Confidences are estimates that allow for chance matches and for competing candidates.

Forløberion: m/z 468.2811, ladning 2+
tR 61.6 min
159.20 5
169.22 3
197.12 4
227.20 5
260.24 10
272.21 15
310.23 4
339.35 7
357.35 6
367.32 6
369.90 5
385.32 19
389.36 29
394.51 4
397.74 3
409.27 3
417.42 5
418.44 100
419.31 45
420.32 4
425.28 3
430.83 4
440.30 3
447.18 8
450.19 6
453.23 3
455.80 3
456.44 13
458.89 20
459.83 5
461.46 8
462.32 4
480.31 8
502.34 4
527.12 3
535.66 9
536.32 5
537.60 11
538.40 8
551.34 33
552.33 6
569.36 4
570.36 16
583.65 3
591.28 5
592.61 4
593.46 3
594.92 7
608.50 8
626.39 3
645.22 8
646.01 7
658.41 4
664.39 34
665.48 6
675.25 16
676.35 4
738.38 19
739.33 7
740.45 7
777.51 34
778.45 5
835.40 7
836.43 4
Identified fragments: 159.20 [b2], 272.21 [b3], 310.23 [y2], 367.32 [b4-H2O], 385.32 [b4], 389.36 [y7++], 409.27 [y3], 456.44 [b5], 480.31 [y4], 551.34 [y5], 552.33 [y5 isotope], 608.50 [b7-H2O], 626.39 [b7], 664.39 [y6], 665.48 [y6 isotope], 777.51 [y7], 778.45 [y7 isotope]
Suggested sequence: SALIAAVYK 0.99
PTMs: none | Theoretical neutral mass: 934.5488 Da | Backbone bonds with an ion: 6 of 8 | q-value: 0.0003 | Neutral mass: 934.548 Da | Residues whose order the peaks leave open: S1-A2, Y8-K9

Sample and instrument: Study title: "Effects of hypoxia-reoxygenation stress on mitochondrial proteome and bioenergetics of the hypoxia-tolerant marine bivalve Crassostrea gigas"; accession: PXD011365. The sample comes from Magallana gigas. Sample details: material: gill mitochondria; extract: phosphoprotein-enriched mitochondrial proteins. The digest was prepared with trypsin. The data were collected using CID fragmentation. Fragment masses are of low resolution, good to about 0.5 m/z.